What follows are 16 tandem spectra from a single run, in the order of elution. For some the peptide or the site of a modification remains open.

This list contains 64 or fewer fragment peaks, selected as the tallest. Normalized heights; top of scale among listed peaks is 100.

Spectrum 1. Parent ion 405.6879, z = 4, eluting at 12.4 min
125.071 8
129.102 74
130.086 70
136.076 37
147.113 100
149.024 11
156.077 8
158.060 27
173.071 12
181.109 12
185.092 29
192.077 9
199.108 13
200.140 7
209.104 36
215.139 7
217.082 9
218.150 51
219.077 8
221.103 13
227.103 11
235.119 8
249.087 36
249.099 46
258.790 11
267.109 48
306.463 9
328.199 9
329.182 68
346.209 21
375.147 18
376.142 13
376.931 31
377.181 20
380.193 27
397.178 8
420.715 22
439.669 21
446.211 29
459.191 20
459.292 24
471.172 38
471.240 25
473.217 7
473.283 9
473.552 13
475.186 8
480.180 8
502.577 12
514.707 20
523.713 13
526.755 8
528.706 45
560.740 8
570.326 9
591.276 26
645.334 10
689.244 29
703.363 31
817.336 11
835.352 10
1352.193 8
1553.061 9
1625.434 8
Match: DPAHEETHDELQAK
ID confidence: 99%
Marked peaks: 147.113 -> y1, 218.150 -> y2, 346.209 -> y3, 459.292 -> y4, 703.363 -> y6, 420.715 -> y7(2+), 471.240 -> y8(2+), 446.211 -> y11(3+), 376.931 -> y13(4+), 459.191 -> b8(2+), 306.463 -> b8(3+), 129.102 -> y1-18, 130.086 -> y1-17, 200.140 -> y2-18, 328.199 -> y3-18, 329.182 -> y3-17, 570.326 -> y5-18, 526.755 -> y9-18(2+), 591.276 -> y10-18(2+), 185.092 -> a2, 377.181 -> y13(4+) M+1

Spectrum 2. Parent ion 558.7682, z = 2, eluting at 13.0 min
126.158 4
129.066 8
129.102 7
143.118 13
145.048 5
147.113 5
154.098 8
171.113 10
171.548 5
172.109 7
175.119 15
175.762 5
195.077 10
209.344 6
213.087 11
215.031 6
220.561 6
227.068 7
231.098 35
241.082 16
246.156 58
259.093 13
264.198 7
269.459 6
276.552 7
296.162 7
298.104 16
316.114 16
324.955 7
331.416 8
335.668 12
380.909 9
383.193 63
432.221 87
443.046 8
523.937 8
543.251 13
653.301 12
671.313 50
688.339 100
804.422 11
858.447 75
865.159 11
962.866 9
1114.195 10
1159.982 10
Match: EEGLQQGEAR
ID confidence: 99%
Marked peaks: 175.119 -> y1, 246.156 -> y2, 432.221 -> y4, 688.339 -> y6, 858.447 -> y8, 259.093 -> b2, 316.114 -> b3, 543.251 -> y5-17, 671.313 -> y6-17, 335.668 -> y6-18(2+), 241.082 -> b2-18, 298.104 -> b3-18, 231.098 -> a2, 143.118 -> int(GL-28), 171.113 -> int(GL)

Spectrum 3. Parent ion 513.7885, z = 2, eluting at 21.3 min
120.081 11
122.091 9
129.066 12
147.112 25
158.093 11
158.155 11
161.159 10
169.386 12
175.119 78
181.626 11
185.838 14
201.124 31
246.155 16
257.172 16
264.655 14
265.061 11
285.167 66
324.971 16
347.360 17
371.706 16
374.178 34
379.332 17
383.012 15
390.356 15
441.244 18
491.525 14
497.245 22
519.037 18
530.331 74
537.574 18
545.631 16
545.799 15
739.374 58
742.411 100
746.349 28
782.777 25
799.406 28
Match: AGRPDELIR
ID confidence: 99%
Marked peaks: 175.119 -> y1, 530.331 -> y4, 742.411 -> y6, 371.706 -> y6(2+), 129.066 -> b2, 285.167 -> b3, 497.245 -> b5, 739.374 -> b7, 158.093 -> y1-17, 441.244 -> y7-17(2+), 257.172 -> a3

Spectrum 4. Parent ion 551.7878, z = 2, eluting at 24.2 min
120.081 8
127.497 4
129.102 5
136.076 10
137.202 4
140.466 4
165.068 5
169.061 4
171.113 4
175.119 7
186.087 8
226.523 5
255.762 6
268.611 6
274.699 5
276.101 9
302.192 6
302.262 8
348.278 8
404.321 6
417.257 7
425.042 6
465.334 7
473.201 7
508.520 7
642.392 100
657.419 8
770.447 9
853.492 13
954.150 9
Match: GQM(+15.99)QPGVTLR
ID confidence: 90%
Marked peaks: 175.119 -> y1, 642.392 -> y6, 770.447 -> y7, 186.087 -> b2, 853.492 -> y8-64, 169.061 -> b2-17, 276.101 -> int(QM(+15.99))

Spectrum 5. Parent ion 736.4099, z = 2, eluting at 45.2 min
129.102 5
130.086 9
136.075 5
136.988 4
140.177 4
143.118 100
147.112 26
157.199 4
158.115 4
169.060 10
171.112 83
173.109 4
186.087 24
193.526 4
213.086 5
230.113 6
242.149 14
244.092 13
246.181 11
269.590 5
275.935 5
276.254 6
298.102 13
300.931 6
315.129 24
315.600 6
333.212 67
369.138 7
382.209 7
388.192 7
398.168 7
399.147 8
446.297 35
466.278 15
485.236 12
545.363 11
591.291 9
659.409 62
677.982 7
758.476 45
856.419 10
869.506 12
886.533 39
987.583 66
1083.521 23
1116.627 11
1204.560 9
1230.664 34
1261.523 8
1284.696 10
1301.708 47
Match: AVANETQVNVISVK
ID confidence: 99%
Marked peaks: 147.112 -> y1, 246.181 -> y2, 333.212 -> y3, 446.297 -> y4, 545.363 -> y5, 659.409 -> y6, 758.476 -> y7, 886.533 -> y8, 987.583 -> y9, 1116.627 -> y10, 1230.664 -> y11, 1301.708 -> y12, 171.112 -> b2, 242.149 -> b3, 485.236 -> b5, 129.102 -> y1-18, 130.086 -> y1-17, 869.506 -> y8-17, 143.118 -> a2, 186.087 -> int(AN), 230.113 -> int(TQ), 244.092 -> int(NE), 315.129 -> int(ANE)

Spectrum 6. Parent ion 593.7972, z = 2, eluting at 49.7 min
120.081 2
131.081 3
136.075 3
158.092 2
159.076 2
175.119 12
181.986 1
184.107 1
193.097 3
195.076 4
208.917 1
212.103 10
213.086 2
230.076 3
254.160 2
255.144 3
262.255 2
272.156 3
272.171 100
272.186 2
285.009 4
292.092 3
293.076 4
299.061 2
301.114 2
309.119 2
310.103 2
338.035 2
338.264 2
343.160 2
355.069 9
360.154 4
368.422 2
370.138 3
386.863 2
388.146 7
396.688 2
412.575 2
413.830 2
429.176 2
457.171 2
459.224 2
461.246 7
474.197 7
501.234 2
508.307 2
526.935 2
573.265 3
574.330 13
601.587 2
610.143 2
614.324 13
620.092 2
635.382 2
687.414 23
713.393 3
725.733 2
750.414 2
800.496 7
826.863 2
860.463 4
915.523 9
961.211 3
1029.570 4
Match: NPDFVLNDPR
ID confidence: 99%
Marked peaks: 175.119 -> y1, 272.171 -> y2, 614.324 -> y5, 713.393 -> y6, 860.463 -> y7, 212.103 -> b2, 474.197 -> b4, 573.265 -> b5, 158.092 -> y1-17, 254.160 -> y2-18, 255.144 -> y2-17, 195.076 -> b2-17, 309.119 -> b3-18, 310.103 -> b3-17, 457.171 -> b4-17, 184.107 -> a2, 213.086 -> int(PD), 230.076 -> int(ND), 343.160 -> int(LND), 360.154 -> int(PDF), 459.224 -> int(PDFV), 120.081 -> imm(F)
Apparently also in the isolation window: SANDILLNATR, 2+, precursor 594.32. Ions: 159.076 -> b2, 388.146 -> b4, 461.246 -> y4, 574.330 -> y5, 687.414 -> y6, 800.496 -> y7, 915.523 -> y8, 1029.570 -> y9

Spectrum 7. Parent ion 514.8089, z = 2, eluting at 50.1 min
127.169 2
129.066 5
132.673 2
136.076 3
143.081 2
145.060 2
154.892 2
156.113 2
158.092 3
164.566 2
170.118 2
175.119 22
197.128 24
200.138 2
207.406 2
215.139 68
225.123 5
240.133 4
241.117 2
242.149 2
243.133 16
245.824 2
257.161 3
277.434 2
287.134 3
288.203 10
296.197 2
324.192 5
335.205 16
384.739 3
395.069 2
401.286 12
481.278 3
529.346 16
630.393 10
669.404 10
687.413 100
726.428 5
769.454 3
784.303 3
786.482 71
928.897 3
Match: EIVGTQLIR
ID confidence: 99%
Marked peaks: 175.119 -> y1, 288.203 -> y2, 401.286 -> y3, 529.346 -> y4, 630.393 -> y5, 687.413 -> y6, 786.482 -> y7, 243.133 -> b2, 158.092 -> y1-17, 669.404 -> y6-18, 335.205 -> y6-18(2+), 769.454 -> y7-17, 384.739 -> y7-18(2+), 225.123 -> b2-18, 324.192 -> b3-18, 215.139 -> a2, 242.149 -> int(QL), 287.134 -> int(GTQ)

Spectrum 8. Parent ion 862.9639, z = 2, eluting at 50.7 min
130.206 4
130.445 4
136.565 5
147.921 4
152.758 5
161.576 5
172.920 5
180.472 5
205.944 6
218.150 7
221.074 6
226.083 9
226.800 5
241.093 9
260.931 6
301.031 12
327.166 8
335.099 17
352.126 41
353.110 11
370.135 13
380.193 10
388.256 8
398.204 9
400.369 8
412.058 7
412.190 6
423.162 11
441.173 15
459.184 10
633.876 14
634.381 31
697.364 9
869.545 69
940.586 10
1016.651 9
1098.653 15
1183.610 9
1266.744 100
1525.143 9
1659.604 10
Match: ENGSAPAGTAPAVTIAVAK
ID confidence: 90%
Marked peaks: 218.150 -> y2, 388.256 -> y4, 869.545 -> y9, 940.586 -> y10, 1098.653 -> y12, 1266.744 -> y14, 633.876 -> y14(2+), 459.184 -> b5, 226.083 -> b2-18, 370.135 -> b4-18, 441.173 -> b5-18, 327.166 -> int(SAPA), 398.204 -> int(PAGTA)

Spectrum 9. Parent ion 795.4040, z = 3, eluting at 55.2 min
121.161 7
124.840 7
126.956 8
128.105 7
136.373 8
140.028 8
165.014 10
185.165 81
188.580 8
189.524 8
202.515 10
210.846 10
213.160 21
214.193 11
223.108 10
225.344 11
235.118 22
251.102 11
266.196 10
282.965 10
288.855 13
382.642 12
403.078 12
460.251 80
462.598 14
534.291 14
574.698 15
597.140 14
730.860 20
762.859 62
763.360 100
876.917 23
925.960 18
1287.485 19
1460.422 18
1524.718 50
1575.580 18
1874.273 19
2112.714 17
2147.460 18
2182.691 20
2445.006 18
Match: LVSYAVAGVPHETM(+15.99)GEGPIPSTR
ID confidence: 60%
Alternatives: another sequence or form - 40%
Marked peaks: 460.251 -> y4, 1524.718 -> y14, 762.859 -> y14(2+), 925.960 -> y18(2+), 213.160 -> b2, 534.291 -> b5, 730.860 -> y14-64(2+), 185.165 -> a2, 763.360 -> y14(2+) M+1

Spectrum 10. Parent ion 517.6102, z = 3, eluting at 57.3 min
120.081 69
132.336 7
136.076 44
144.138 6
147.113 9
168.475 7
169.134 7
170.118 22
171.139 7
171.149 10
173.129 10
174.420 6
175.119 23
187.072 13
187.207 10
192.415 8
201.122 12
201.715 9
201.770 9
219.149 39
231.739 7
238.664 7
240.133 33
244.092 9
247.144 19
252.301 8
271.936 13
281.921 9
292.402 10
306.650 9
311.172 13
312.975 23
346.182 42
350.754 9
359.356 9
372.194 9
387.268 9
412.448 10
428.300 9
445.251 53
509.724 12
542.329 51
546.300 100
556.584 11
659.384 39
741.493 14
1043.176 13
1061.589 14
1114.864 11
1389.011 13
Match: VFLTTGSGEITVNGR
ID confidence: 90%
Marked peaks: 175.119 -> y1, 346.182 -> y3, 445.251 -> y4, 546.300 -> y5, 659.384 -> y6, 247.144 -> b2, 219.149 -> a2, 173.129 -> int(TV-28), 187.072 -> int(GE), 201.122 -> int(TV), 120.081 -> imm(F)

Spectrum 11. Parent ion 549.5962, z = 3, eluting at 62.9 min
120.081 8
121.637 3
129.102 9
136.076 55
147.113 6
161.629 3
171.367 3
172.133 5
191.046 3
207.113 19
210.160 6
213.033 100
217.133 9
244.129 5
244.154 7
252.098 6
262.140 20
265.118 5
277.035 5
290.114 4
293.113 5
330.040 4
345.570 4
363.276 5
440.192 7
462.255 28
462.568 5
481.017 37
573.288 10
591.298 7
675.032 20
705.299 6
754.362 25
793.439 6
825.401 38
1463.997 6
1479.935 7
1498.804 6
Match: NGPFYGSVAYESLDK
ID confidence: 90%
Marked peaks: 147.113 -> y1, 262.140 -> y2, 462.255 -> y4, 591.298 -> y5, 754.362 -> y6, 825.401 -> y7, 129.102 -> y1-18, 244.129 -> y2-18, 573.288 -> y5-18, 252.098 -> b3-17, 705.299 -> b7-18, 265.118 -> int(YE-28), 293.113 -> int(YE), 120.081 -> imm(F), 136.076 -> imm(Y)

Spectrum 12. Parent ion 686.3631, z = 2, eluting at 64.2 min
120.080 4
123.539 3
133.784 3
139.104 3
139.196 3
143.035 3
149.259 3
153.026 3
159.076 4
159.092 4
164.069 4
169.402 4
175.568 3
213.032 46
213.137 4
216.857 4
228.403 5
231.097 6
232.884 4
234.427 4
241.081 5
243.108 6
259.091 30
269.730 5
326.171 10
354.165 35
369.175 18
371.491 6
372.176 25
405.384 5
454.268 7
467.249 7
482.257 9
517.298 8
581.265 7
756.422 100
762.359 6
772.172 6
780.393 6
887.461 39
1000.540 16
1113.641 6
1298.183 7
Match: EELLMPAAELQK
ID confidence: 90%
Marked peaks: 517.298 -> y4, 756.422 -> y7, 887.461 -> y8, 1000.540 -> y9, 259.091 -> b2, 372.176 -> b3, 241.081 -> b2-18, 354.165 -> b3-18, 467.249 -> b4-18, 231.097 -> a2, 369.175 -> int(PAAE), 482.257 -> int(PAAEL)

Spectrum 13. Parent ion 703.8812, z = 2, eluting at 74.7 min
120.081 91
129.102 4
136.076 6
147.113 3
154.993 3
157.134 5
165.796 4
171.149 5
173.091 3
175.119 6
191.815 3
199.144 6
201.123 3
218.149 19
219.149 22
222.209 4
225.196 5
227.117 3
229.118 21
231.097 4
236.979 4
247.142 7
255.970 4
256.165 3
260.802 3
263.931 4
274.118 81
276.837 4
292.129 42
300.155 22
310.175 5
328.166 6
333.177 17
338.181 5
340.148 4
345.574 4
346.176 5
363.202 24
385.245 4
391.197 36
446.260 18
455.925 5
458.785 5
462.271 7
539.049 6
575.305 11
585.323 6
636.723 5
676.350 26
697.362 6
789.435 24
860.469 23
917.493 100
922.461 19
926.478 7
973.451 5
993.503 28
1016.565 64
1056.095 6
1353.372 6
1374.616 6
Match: GSFVVGAITELDAK
ID confidence: 99%
Marked peaks: 147.113 -> y1, 218.149 -> y2, 333.177 -> y3, 446.260 -> y4, 575.305 -> y5, 676.350 -> y6, 789.435 -> y7, 860.469 -> y8, 917.493 -> y9, 1016.565 -> y10, 292.129 -> b3, 391.197 -> b4, 129.102 -> y1-18, 201.123 -> y2-17, 274.118 -> b3-18, 363.202 -> a4, 171.149 -> int(VV-28), 199.144 -> int(VV), 219.149 -> int(FV-28), 229.118 -> int(LD), 231.097 -> int(TE), 247.142 -> int(FV), 256.165 -> int(VVG), 300.155 -> int(LDA), 120.081 -> imm(F)

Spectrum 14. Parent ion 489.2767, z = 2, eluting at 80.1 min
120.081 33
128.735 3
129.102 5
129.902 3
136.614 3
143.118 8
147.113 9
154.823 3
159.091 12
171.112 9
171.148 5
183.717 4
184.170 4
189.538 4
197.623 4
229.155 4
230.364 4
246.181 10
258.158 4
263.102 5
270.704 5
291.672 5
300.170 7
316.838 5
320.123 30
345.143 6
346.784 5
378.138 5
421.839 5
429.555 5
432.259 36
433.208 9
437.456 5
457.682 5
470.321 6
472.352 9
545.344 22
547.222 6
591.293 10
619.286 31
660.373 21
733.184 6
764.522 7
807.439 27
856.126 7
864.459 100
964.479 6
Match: IGFDLWVK
ID confidence: 99%
Marked peaks: 147.113 -> y1, 246.181 -> y2, 432.259 -> y3, 545.344 -> y4, 660.373 -> y5, 807.439 -> y6, 864.459 -> y7, 171.112 -> b2, 433.208 -> b4, 129.102 -> y1-18, 229.155 -> y2-17, 300.170 -> b3-18, 143.118 -> a2, 263.102 -> int(FD), 320.123 -> int(GFD), 120.081 -> imm(F), 159.091 -> imm(W)

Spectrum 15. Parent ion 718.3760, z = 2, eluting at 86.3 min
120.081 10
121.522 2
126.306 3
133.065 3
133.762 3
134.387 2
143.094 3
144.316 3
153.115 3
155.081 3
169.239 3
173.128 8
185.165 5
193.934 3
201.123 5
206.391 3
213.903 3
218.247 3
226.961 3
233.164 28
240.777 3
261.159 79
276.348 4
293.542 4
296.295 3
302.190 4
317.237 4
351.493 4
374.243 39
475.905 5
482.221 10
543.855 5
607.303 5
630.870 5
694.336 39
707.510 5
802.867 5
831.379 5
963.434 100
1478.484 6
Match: LFLVPGDSPMGFR
ID confidence: 90%
Marked peaks: 607.303 -> y5, 694.336 -> y6, 963.434 -> y9, 482.221 -> y9(2+), 261.159 -> b2, 374.243 -> b3, 233.164 -> a2, 155.081 -> int(PG), 120.081 -> imm(F)

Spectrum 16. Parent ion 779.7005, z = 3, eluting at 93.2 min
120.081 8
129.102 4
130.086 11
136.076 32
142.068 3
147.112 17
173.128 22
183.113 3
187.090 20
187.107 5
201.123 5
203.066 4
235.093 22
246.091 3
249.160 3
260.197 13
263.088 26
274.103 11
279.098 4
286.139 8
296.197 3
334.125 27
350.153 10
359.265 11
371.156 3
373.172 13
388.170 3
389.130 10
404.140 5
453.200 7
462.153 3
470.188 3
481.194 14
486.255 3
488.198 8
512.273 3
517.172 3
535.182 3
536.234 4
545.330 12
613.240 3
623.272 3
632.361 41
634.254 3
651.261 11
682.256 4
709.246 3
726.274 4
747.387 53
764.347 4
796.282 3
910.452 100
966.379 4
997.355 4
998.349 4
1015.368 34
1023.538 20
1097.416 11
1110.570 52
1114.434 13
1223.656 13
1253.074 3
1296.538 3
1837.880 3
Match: MMAFMNSSDVLSLYDSGEVIK
ID confidence: 99%
Marked peaks: 147.112 -> y1, 260.197 -> y2, 359.265 -> y3, 545.330 -> y5, 632.361 -> y6, 747.387 -> y7, 910.452 -> y8, 1023.538 -> y9, 512.273 -> y9(2+), 1110.570 -> y10, 1223.656 -> y11, 263.088 -> b2, 334.125 -> b3, 481.194 -> b4, 726.274 -> b6, 1015.368 -> b9, 1114.434 -> b10, 129.102 -> y1-18, 130.086 -> y1-17, 709.246 -> b6-17, 796.282 -> b7-17, 997.355 -> b9-18, 998.349 -> b9-17, 1097.416 -> b10-17, 1296.538 -> b12-18, 235.093 -> a2, 453.200 -> a4, 173.128 -> int(LS-28), 183.113 -> int(LS-18), 201.123 -> int(LS), 203.066 -> int(SD), 246.091 -> int(MN), 274.103 -> int(SGE), 279.098 -> int(YD), 286.139 -> int(GEV), 350.153 -> int(MAF), 373.172 -> int(SGEV), 389.130 -> int(DSGE), 404.140 -> int(NSSD), 120.081 -> imm(F), 136.076 -> imm(Y)

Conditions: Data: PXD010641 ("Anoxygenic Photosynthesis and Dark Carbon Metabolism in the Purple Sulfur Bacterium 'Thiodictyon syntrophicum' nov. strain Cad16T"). Derived from Candidatus Thiodictyon syntrophicum str. Cad16. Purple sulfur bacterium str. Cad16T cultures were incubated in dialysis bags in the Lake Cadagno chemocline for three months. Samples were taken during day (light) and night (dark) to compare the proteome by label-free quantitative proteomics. Sample conditions: strain: Cad16T; genome: GCA_002813775.1; material: cells from in situ dialysis bag culture; medium: autotrophic Pfennig's medium II; setting: Lake Cadagno chemocline, in situ. The proteins underwent trypsin digestion. The mass spectrometer used was Q Exactive, with HCD as the fragmentation method.